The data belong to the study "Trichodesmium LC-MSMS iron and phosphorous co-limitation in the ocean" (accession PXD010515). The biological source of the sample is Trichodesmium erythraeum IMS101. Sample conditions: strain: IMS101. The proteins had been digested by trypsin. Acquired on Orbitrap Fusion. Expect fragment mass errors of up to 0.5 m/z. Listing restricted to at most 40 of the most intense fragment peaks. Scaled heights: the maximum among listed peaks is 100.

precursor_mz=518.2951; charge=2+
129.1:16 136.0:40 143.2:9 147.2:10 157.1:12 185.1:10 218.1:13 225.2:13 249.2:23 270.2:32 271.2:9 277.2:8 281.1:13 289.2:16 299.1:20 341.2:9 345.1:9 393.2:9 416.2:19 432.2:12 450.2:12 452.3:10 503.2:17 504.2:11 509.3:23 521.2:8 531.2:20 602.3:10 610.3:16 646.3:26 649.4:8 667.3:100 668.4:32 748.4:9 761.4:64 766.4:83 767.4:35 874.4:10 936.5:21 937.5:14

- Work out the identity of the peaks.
  129.1 → a2 or y1-H2O
136.0 → Imm-Y
147.2 → y1
157.1 → b2
218.1 → y2
270.2 → b3
289.2 → y3
341.2 → a4
452.3 → y4
610.3 → y6
649.4 → y7-H2O
667.3 → y7
668.4 → y7 isotope
748.4 → y8-H2O
766.4 → y8
767.4 → y8 isotope
936.5 → y10
937.5 → y10 isotope

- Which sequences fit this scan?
    VGIVGTGYAAK [99%]

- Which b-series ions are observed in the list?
  b2 and b3.

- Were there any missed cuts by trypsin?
  Count: 0.

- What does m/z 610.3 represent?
  It is y6 at m/z 610.3: the last 6 residues (TGYAAK), charge 1+.